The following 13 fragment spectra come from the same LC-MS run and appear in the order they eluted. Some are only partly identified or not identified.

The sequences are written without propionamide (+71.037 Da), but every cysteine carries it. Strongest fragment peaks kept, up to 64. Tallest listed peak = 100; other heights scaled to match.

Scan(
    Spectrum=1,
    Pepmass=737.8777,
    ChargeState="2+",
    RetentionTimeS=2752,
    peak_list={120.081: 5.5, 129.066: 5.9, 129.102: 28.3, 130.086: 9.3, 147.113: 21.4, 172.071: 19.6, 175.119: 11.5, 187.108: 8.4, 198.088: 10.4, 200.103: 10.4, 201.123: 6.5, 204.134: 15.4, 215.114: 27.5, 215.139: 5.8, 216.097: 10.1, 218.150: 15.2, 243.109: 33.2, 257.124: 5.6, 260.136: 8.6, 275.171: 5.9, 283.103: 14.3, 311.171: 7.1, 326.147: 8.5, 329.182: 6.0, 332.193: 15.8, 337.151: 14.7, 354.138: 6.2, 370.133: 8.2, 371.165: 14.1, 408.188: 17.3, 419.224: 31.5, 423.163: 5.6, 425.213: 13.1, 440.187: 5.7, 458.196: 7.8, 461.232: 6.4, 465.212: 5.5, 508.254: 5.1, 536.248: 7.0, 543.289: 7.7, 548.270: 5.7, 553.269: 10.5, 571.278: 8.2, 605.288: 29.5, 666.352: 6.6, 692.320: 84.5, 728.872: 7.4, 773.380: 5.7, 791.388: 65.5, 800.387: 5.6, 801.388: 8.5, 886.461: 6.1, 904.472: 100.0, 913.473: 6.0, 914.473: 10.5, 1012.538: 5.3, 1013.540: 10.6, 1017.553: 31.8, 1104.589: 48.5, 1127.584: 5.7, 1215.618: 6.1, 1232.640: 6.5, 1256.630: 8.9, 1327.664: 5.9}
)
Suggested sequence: SREVAQELVDEAK isolated at M+1 (80%)
Fragment annotation: y1 +K 147.11, y2 +A 218.15, b5 543.29, b7 +QE 800.39, b8 +L 913.47, b9 +V 1012.54, b10 +D 1127.58, b11 +E 1256.63, b12 +A 1327.66, y1-H2O 129.10, y1-NH3 130.09, y2-NH3 201.12, y3-H2O 329.18, parent-NH3++ 728.87, b7 isotope 801.39, b8 isotope 914.47, b9 isotope 1013.54

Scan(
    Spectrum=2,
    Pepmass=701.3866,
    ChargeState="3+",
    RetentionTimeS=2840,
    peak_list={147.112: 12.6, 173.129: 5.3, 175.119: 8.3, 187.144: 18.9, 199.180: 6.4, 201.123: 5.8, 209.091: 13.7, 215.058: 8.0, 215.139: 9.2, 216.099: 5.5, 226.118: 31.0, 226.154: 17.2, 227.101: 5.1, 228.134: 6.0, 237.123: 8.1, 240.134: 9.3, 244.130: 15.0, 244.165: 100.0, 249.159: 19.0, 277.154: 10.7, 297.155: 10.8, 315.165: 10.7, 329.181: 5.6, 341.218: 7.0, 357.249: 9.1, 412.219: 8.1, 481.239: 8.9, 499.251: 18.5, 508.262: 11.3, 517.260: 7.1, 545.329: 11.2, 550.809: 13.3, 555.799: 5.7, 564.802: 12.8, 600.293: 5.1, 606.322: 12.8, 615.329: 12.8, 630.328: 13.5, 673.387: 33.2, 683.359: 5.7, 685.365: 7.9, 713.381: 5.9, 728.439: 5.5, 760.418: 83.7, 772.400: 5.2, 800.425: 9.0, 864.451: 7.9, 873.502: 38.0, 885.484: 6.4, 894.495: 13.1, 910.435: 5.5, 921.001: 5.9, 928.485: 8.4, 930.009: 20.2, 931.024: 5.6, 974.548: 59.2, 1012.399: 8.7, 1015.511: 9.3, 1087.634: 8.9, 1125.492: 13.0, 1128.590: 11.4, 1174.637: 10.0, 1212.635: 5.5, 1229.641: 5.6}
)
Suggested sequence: DKATNK(me)QQSITISGASTLPK (80%)
Fragment annotation: y1 +K 147.11, y2 +P 244.17, y3 +L 357.25, y5 +ST 545.33, y7 +GA 673.39, y8 +S 760.42, y9 +I 873.50, y10 +T 974.55, y11 +I 1087.63, y17++ 894.50, b2 +DK 244.13, b3 +A 315.17, b7 800.43, b8 +Q 928.49, b9 +S 1015.51, b9++ 508.26, b10 +I 1128.59, b10++ 564.80, b11 +T 1229.64, b11++ 615.33, y2-H2O 226.15, y17-H2O++ 885.48, b2-H2O 226.12, b2-NH3 227.10, b3-H2O 297.16, b9-H2O++ 499.25, b10-H2O++ 555.80, b11-H2O++ 606.32, b17-H2O++ 864.45, int. SI-CO 173.13, int. IT-CO 187.14, int. SI 201.12, int. IT 215.14, int. TN 216.10, int. QSI 329.18

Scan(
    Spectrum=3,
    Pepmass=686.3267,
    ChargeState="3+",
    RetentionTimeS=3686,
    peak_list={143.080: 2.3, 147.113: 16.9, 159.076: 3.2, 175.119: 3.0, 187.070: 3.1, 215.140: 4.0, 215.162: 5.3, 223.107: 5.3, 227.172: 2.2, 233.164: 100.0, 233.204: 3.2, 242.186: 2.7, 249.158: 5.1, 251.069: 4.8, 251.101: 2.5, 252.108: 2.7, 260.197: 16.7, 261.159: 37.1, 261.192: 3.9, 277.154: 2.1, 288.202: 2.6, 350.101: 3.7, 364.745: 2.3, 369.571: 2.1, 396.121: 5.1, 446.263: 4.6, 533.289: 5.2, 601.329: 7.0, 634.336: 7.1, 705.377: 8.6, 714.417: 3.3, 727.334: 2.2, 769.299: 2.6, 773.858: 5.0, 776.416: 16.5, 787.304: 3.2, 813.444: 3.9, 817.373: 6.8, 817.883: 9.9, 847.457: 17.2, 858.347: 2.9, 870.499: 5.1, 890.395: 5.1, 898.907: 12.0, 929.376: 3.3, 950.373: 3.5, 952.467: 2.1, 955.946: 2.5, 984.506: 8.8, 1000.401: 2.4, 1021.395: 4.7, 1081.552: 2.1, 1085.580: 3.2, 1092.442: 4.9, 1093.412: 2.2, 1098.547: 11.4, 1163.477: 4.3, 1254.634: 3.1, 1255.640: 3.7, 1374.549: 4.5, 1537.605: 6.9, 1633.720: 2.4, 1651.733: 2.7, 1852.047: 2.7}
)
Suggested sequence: FLYSM(diox)EGVNHAAATSGEIK (90%)
PTMs: dioxidation on M5
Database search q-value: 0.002
Fragment annotation: y1 +K 147.11, y2 +I 260.20, y4 +GE 446.26, y5 +S 533.29, y6 +T 634.34, y7 +A 705.38, y8 +A 776.42, y9 +A 847.46, y10 +H 984.51, y11 +N 1098.55, y13 +GV 1254.63, y15++ +M(diox)E 773.86, y16 +S 1633.72, y16++ 817.37, y17++ +Y 898.91, b2 +FL 261.16, b18++ 955.95, y2-H2O 242.19, b17-H2O++ 890.40, a2 233.16, int. AA 143.08, int. EG-CO 159.08, int. EG 187.07, int. YS-CO 223.11, int. LY-CO 249.16, int. SM(diox) 251.07, int. YS 251.10, int. NH 252.11, int. LY 277.15, int. M(diox)EG 350.10, y13 isotope 1255.64

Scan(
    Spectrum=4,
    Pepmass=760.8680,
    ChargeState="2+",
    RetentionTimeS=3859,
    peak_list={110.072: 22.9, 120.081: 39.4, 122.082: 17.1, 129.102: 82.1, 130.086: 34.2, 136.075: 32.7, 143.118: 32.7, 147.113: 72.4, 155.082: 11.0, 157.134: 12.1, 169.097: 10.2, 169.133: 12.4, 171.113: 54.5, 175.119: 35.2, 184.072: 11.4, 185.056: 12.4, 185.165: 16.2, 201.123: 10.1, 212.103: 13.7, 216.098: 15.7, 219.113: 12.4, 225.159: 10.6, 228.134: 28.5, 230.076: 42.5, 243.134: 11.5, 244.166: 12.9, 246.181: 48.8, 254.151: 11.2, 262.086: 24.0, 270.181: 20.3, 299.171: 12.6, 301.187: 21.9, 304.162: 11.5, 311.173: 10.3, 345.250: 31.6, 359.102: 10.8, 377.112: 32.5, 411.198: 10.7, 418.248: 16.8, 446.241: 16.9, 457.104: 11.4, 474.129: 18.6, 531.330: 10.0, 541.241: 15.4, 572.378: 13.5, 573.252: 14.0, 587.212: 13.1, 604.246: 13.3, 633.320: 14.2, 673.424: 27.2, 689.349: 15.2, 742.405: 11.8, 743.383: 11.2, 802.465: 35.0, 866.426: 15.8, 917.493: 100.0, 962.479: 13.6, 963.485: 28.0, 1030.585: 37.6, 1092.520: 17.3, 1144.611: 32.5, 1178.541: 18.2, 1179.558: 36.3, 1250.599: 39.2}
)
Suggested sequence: NN(deam)M(ox)NLDETNLVVK (65%); else N(deam)NM(ox)NLDETNLVVK (35%)
Same sequence; the site is what is uncertain.
Fragment annotation, assuming the first: y1 +K 147.11, y2 +V 246.18, y3 +V 345.25, y5 +NL 572.38, y6 +T 673.42, y7 +E 802.47, y8 +D 917.49, y9 +L 1030.59, y10 +N 1144.61, b2 +NN(deam) 230.08, b3 +M(ox) 377.11, b5 +NL 604.25, y1-H2O 129.10, y1-NH3 130.09, b3-H2O 359.10, b4-NH3 474.13, b5-NH3 587.21

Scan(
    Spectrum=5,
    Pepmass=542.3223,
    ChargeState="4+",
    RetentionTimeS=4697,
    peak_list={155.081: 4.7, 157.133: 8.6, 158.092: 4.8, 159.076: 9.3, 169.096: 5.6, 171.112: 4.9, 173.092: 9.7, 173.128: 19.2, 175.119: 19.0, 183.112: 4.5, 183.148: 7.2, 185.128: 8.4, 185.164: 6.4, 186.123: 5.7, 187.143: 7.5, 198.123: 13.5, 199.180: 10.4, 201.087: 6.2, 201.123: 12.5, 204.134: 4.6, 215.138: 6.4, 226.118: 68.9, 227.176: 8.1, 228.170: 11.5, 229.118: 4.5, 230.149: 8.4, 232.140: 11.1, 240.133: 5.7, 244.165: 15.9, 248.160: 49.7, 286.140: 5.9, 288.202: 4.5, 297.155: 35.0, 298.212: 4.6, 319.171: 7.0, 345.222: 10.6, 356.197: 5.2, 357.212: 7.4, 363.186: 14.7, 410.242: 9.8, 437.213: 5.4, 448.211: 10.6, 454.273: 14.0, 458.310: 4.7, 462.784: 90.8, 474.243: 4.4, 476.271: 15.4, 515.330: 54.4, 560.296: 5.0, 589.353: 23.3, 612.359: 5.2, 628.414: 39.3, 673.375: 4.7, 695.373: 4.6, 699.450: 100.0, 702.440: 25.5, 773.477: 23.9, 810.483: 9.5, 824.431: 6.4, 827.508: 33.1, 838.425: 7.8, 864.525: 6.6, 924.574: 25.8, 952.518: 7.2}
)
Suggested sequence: VKEAAALRPDKNVAILLDTK isolated at M+1 (90%)
PTMs: none
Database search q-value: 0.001
Fragment annotation: y2 +TK 248.16, y3 +D 363.19, y4 +L 476.27, y5 +L 589.35, y6 +I 702.44, y7 +A 773.48, b2 +VK 228.17, b3 +E 357.21, y2-H2O 230.15, y3-H2O++ 173.09, b4-H2O 410.24, int. AIL 298.21

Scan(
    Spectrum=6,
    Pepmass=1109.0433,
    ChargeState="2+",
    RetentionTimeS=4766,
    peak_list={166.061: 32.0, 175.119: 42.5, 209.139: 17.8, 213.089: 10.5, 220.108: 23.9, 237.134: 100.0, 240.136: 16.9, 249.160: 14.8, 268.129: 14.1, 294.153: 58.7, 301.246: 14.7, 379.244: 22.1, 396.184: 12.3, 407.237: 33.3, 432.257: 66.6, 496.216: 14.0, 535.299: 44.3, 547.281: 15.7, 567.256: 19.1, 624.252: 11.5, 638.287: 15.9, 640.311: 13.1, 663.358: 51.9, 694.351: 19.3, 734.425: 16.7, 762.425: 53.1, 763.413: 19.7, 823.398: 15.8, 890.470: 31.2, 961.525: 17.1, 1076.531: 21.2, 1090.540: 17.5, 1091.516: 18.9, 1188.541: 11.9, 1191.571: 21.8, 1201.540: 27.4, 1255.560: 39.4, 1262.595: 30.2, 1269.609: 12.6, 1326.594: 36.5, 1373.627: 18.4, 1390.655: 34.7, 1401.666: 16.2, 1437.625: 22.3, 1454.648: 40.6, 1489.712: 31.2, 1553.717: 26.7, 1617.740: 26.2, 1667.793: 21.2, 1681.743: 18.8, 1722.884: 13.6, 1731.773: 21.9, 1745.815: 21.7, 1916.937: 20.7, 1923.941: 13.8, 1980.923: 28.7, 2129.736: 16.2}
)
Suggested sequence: VHGLQQVQAGEM(ox)VEFDSGLR isolated at M+1 (99%)
PTMs: oxidation on M12
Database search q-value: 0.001
Fragment annotation: y1 +R 175.12, y4 +SGL 432.26, y5 +D 547.28, y6 +F 694.35, y7 +E 823.40, y11 1255.56, y12 +A 1326.59, y13 +Q 1454.65, y14 +V 1553.72, b2 +VH 237.13, b3 +G 294.15, b4 +L 407.24, b5 +Q 535.30, b6 +Q 663.36, b7 +V 762.43, b8 +Q 890.47, b9 +A 961.53, y12-CH4SO 1262.60, y13-CH4SO 1390.66, y13-NH3 1437.63, a2 209.14, a4 379.24, a7 734.43

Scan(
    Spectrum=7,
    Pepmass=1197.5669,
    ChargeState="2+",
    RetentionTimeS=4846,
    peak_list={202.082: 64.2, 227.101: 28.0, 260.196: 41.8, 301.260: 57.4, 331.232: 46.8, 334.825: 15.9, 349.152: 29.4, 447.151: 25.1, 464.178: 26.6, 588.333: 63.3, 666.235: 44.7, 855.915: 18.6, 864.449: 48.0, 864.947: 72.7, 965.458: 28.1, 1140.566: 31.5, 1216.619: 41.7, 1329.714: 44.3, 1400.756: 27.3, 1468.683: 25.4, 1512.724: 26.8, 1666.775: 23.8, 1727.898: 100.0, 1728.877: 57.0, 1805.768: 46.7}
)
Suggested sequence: SNFDSDPETALNATRADQEALK isolated at M+1 (90%)
PTMs: none
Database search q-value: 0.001
Fragment annotation: y2 +LK 260.20, y3 +A 331.23, y5 +QE 588.33, y11 1216.62, y12 +L 1329.71, y13 +A 1400.76, y16 +PET 1727.90, y16++ 864.45, b2 +SN 202.08, b3 +F 349.15, b4 +D 464.18, b6 +SD 666.24, b17 1805.77, b4-NH3 447.15, int. PE 227.10, y16++ isotope 864.95

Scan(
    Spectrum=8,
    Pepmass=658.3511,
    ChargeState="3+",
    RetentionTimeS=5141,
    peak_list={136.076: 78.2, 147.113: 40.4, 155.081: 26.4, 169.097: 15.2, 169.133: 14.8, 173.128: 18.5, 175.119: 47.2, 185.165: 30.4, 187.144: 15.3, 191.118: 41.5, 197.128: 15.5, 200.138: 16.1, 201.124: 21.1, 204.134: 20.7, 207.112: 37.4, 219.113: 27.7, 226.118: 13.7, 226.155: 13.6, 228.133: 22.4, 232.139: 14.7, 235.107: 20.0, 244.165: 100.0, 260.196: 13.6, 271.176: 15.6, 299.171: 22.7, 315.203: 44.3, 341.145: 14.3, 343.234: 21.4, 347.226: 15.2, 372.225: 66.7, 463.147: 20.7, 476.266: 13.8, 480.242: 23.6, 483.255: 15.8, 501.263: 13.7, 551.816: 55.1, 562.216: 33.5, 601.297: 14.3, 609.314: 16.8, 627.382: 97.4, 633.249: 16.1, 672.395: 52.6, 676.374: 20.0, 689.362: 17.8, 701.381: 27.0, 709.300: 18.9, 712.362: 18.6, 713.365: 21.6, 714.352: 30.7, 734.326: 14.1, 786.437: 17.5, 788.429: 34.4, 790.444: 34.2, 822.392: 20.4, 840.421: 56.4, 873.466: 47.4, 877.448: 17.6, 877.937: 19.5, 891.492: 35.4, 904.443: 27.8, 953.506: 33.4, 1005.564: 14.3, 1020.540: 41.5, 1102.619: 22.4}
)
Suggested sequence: unknown

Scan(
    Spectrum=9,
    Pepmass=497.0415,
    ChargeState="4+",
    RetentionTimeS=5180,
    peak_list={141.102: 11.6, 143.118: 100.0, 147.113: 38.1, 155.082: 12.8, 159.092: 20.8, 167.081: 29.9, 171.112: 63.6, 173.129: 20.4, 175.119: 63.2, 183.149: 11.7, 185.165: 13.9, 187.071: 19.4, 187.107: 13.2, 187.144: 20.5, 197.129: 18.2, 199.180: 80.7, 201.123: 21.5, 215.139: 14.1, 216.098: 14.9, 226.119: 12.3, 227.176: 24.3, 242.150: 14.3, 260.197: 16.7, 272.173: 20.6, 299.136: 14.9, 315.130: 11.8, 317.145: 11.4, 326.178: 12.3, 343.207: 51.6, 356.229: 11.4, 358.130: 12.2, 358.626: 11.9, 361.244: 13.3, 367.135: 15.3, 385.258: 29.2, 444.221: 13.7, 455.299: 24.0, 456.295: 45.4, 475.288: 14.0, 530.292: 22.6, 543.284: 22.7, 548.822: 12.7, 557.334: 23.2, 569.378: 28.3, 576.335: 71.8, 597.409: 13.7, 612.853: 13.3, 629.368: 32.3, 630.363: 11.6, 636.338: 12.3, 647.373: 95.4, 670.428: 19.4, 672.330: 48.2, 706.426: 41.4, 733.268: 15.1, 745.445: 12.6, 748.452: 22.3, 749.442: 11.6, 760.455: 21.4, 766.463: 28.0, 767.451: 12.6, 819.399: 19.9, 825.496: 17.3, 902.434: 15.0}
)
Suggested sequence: KNIVKDVLGEQIATNTLK isolated at M+1 (99%)
PTMs: none
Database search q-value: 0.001
Fragment annotation: y1 +K 147.11, y2 +L 260.20, y3 +T 361.24, y4 +N 475.29, y5 +T 576.34, y6 +A 647.37, y7 +I 760.46, b3 +KNI 356.23, b4 +V 455.30, b10++ 548.82, b11++ +Q 612.85, b2-NH3 226.12, int. TNT-H2O 299.14, int. GEQ 315.13, int. TNT 317.15

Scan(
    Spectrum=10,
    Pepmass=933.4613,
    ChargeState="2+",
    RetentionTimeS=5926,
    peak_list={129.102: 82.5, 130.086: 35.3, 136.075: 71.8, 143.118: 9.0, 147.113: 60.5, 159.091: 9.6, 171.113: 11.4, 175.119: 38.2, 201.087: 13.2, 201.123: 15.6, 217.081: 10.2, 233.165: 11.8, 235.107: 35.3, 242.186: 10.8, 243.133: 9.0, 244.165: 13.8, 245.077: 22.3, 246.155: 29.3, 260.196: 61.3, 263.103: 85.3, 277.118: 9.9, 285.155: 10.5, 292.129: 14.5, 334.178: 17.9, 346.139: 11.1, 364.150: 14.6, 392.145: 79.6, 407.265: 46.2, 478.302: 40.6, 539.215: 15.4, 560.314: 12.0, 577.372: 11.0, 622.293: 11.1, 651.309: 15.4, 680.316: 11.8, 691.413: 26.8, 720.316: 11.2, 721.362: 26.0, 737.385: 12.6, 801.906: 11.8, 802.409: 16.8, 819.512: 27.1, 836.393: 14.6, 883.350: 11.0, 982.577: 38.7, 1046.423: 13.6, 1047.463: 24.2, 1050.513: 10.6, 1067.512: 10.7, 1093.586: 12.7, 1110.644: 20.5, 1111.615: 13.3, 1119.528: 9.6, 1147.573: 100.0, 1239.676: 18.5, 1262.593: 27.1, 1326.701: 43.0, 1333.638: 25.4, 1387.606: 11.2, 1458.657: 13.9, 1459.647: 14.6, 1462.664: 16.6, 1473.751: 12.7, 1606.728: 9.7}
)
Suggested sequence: FDEFSEQYKNVAFLK isolated at M+1 (99%)
PTMs: none
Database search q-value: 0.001
Fragment annotation: y1 +K 147.11, y2 +L 260.20, y3 +F 407.27, y4 +A 478.30, y5 +V 577.37, y6 +N 691.41, y7 +K 819.51, y8 +Y 982.58, y9 +Q 1110.64, y10 +E 1239.68, y11 +S 1326.70, y12 +F 1473.75, y12++ 737.39, y13++ +E 801.91, b2 +FD 263.10, b3 +E 392.15, b4 +F 539.22, b7 +SEQ 883.35, b8 +Y 1046.42, b11 +KNV 1387.61, b12 +A 1458.66, y1-H2O 129.10, y1-NH3 130.09, y2-H2O 242.19, y9-NH3 1093.59, a2 235.11, a3 364.15, int. VA-CO 143.12, int. VA 171.11, int. SE 217.08, int. DE 245.08, int. EF 277.12, int. NVA 285.16, int. QY 292.13, imm Y 136.08, y13++ isotope 802.41, b12 isotope 1459.65

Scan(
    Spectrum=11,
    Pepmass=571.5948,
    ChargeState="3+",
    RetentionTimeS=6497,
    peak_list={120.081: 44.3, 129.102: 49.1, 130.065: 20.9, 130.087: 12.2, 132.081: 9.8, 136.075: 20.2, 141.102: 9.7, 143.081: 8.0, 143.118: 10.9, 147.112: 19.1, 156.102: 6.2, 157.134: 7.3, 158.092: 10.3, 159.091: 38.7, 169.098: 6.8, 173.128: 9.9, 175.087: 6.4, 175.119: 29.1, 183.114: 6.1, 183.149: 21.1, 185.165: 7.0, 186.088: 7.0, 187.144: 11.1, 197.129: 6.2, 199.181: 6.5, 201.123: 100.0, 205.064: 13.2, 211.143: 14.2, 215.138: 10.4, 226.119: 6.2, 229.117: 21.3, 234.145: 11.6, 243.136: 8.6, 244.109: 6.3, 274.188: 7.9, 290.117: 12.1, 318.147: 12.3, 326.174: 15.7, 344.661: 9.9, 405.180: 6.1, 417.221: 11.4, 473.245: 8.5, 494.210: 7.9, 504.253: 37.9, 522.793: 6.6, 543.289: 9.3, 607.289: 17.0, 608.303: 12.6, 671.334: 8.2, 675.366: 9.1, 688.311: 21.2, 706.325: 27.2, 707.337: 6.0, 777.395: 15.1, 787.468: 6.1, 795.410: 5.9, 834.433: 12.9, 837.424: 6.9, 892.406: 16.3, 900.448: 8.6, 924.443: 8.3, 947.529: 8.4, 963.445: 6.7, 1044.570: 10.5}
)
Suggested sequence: DIESTGFAWW(ox)SGNAR (75%)
Fragment annotation: y1 +R 175.12, y4 +GNA 417.22, y5 +S 504.25, y6 +W(ox) 706.33, y7 +W 892.41, y8 +A 963.45, b2 +DI 229.12, y1-NH3 158.09, y6-H2O 688.31, y6-H2O++ 344.66, a2 201.12, int. NA 186.09, int. IE-CO 215.14, int. IE 243.14, imm F 120.08, imm W 159.09

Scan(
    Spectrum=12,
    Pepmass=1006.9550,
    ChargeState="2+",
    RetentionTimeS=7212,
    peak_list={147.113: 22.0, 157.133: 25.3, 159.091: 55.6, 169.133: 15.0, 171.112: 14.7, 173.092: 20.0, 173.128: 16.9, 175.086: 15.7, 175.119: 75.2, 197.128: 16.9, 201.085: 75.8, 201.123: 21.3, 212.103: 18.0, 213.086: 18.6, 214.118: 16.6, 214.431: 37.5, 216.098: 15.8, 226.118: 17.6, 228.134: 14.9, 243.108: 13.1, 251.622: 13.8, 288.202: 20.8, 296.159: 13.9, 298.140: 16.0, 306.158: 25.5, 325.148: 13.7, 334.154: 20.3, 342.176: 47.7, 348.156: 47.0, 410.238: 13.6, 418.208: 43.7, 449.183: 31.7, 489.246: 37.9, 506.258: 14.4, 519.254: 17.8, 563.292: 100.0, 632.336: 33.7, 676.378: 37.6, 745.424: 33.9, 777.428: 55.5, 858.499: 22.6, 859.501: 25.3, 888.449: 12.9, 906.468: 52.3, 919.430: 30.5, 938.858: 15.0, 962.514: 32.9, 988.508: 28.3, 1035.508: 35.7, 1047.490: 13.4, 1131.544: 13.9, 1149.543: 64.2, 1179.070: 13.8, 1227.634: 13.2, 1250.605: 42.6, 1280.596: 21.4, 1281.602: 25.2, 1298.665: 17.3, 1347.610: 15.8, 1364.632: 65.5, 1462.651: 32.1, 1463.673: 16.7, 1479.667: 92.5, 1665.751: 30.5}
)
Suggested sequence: AEFWDNTNEETIGW(diox)LR (90%)
PTMs: dioxidation on W14
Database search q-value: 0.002
Fragment annotation: y1 +R 175.12, y2 +L 288.20, y4 +GW(diox) 563.29, y5 +I 676.38, y6 +T 777.43, y7 +E 906.47, y8 +E 1035.51, y9 +N 1149.54, y10 +T 1250.61, y11 +N 1364.63, y12 +D 1479.67, y13 +W 1665.75, b2 +AE 201.09, b3 +F 348.16, y3-NH3 489.25, y7-H2O 888.45, y9-H2O 1131.54, y11-NH3 1347.61, y12-NH3 1462.65, a2 173.09, int. IG 171.11, int. NT 216.10, int. FW-CO 306.16, int. FW 334.15, int. FWD 449.18, imm W 159.09

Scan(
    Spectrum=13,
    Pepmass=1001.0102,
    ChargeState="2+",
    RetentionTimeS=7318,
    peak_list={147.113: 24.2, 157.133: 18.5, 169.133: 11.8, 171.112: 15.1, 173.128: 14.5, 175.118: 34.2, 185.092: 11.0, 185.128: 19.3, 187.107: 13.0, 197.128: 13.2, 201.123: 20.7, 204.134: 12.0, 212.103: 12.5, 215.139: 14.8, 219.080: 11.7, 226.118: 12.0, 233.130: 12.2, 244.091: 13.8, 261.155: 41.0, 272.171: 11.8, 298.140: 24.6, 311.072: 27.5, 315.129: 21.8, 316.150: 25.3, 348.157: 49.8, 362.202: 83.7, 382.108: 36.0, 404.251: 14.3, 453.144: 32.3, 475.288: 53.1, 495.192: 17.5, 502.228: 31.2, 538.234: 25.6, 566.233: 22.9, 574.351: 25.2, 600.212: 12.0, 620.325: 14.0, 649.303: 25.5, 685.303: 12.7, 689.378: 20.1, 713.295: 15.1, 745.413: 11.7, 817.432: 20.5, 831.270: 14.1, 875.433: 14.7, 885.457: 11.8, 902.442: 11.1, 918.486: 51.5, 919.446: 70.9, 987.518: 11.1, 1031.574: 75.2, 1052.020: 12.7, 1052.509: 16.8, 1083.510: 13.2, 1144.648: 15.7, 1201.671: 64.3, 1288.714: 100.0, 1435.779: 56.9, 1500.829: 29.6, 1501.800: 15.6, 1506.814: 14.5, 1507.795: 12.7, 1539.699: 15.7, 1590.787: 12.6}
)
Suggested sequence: LAM(diox)M(ox)AFSGILTQDVITGGK (90%)
PTMs: dioxidation on M3 and oxidation on M4
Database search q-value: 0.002
Fragment annotation: y1 +K 147.11, y2 +G 204.13, y3 +G 261.16, y4 +T 362.20, y5 +I 475.29, y6 +V 574.35, y7 +D 689.38, y8 +Q 817.43, y9 +T 918.49, y10 +L 1031.57, y11 +I 1144.65, y12 +G 1201.67, y13 +S 1288.71, y14 +F 1435.78, y15 +A 1506.81, b2 +LA 185.13, b3 +M(diox) 348.16, b4 +M(ox) 495.19, b5 +A 566.23, b6 +F 713.30, b10 1083.51, y2-NH3 187.11, y15-NH3++ 745.41, b5-CH4SO 502.23, b6-CH4SO 649.30, a2 157.13, a5 538.23, a6 685.30, int. GI 171.11, int. LT-H2O 197.13, int. LT 215.14, int. M(ox)A 219.08, int. QD 244.09, int. M(diox)M(ox) 311.07, int. AM(diox)M(ox) 382.11, int. AM(diox)M(ox)A 453.14

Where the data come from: The study isolates and characterises a virophage (PgVV-14T) that co-infects the alga Phaeocystis globosa together with the giant virus PgV-14T. Proteomics was done on purified viral particles, a virophage-only lysate, and infected versus control cells at early, middle and late infection (4, 6 and 8 h). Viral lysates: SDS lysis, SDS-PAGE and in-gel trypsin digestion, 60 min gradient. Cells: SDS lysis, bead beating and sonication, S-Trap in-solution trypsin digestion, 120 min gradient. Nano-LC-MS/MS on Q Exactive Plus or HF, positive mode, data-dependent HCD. Conditions of this sample: method: Q Exactive HF. Protease used: trypsin. Fragmented by HCD.